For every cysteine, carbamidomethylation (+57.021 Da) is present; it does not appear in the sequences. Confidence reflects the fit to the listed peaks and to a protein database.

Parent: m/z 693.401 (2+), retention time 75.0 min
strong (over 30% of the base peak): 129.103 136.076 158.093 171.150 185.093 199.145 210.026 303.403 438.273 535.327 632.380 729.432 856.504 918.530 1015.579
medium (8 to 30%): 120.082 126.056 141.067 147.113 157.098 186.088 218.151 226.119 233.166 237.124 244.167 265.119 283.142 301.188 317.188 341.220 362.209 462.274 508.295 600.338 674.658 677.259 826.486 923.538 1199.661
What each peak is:
y1 +K	147.113
y2 +P	244.167
y3 +P	341.220
y4 +P	438.273
y5 +P	535.327
y6 +P	632.380
y7 +P	729.432
y8 +P	826.486
y9 +P	923.538
y9^2+	462.274
b2 +VV	199.145
b3 +Y	362.209
y1-H2O	129.103
a2	171.150
internal YT-CO	237.124
internal YT	265.119
imm Y	136.076
Proposed peptides: {"VVYTPPPPPPPPK": "99%"}
Calculated mass: 1384.7755 Da; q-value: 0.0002; Protein match: Uncharacterized protein (Dmel\CG32241, Q8IRB3); Species: Drosophila melanogaster; Observed mass: 1384.787 Da

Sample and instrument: Sample species: Drosophila melanogaster. Protease for the digest: trypsin. Ions fragmented via HCD.